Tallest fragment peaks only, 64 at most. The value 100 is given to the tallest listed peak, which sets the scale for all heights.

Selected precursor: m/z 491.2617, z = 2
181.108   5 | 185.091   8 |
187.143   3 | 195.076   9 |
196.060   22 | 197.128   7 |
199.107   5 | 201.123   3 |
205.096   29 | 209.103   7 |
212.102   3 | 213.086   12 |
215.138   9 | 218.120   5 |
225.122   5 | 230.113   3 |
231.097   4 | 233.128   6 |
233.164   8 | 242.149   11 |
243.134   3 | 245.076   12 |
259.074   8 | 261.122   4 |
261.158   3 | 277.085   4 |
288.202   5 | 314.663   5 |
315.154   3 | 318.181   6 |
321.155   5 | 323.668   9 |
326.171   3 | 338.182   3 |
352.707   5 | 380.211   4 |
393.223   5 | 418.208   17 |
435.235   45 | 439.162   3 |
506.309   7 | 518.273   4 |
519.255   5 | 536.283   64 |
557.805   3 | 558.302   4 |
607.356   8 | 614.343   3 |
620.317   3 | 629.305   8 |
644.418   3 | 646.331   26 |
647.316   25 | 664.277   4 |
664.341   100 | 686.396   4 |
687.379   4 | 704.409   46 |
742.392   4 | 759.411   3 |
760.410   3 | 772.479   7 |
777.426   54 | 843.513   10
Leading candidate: GFIQTPYR (confidence 99%)
Mods: none; Protein match: DNA-directed RNA polymerase subunit beta (rpoB, Q8KG15); Location: 573-580; Organism: Chlorobaculum tepidum; Observed mass: 980.509 Da; Order not shown by the fragments: G1-F2, Y7-R8
Peak labels: internal TP 199.107, b2 205.096, internal QT-H2O 212.102, internal QT 230.113, internal PY-CO 233.128, internal FI-CO 233.164, internal IQ 242.149, internal PY 261.122, internal FI 261.158, b3 318.181, y2-NH3 321.155, y5-H2O++ 323.668, y2 338.182, y6-H2O++ 380.211, y3-NH3 418.208, y3 435.235, y4-H2O 518.273, y4-NH3 519.255, y4 536.283, y5-H2O 646.331, y5-NH3 647.316, y5 664.341, y6-H2O 759.411, y6 777.426
Apparently also in the isolation window: EM[Oxidation]PTLFAR (2+, m/z 490.75): b2 277.085, y3 393.223, y4 506.309, y5 607.356, y6 704.409

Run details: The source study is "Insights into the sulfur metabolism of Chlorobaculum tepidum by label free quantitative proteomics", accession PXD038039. Source species: Chlorobaculum tepidum TLS. Conditions of this sample: material: whole cell lysate; time: 20 hours post incubation. The peptides come from proteins digested with trypsin. The technique used to fragment the peptides was HCD.